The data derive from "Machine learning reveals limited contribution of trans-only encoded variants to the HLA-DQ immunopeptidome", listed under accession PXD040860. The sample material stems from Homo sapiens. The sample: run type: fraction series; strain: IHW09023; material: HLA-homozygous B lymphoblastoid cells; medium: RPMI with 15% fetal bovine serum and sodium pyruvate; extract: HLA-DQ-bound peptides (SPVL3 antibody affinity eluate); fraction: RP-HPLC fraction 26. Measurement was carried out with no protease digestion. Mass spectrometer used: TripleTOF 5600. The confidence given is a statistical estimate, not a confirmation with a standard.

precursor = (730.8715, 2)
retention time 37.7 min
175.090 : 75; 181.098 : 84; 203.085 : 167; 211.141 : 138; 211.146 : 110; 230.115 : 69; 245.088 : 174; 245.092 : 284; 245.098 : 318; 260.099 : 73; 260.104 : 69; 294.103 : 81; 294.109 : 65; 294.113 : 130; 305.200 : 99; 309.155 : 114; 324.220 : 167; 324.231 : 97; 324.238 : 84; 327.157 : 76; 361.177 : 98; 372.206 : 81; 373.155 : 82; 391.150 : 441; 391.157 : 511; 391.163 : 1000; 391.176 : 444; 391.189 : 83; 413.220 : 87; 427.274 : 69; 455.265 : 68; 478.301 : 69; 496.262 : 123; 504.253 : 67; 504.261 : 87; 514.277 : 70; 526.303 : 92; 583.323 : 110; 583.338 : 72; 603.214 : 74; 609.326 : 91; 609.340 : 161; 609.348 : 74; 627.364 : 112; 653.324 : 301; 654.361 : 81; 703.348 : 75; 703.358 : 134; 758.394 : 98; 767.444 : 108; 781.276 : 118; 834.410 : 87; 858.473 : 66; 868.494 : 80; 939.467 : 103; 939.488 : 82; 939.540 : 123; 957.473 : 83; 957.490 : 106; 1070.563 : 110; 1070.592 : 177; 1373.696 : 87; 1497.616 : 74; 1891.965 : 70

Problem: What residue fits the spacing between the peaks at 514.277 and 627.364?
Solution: Gap of 113.087 observed, consistent with residue mass 113.084 for leucine or isoleucine (L/I).

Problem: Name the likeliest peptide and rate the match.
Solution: MATPLLMQALPM(ox)GA
Assignment confidence: 0.99

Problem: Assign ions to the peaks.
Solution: 294.113 is y3 +M(ox)GA, 391.163 is y4 +P, 504.253 is y5 +L, 703.348 is y7 +QA, 834.410 is y8 +M, 203.085 is b2 +MA, 514.277 is b5 +TPL, 627.364 is b6 +L, 758.394 is b7 +M, 957.490 is b9 +QA, 1070.563 is b10 +L, 230.115 is y3-CH4SO, 373.155 is y4-H2O, 496.262 is b5-H2O, 609.340 is b6-H2O, 939.488 is b9-H2O, 175.090 is a2, 324.231 is int(PLL), 455.265 is int(PLLM), 583.323 is int(PLLMQ), 654.361 is int(PLLMQA)

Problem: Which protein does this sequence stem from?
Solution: HLA class II histocompatibility antigen gamma chain (CD74, P04233), residues 109 to 122.

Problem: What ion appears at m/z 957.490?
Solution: The peak at m/z 957.490 is the ion b9, which here means the first 9 residues (MATPLLMQA), charge 1+.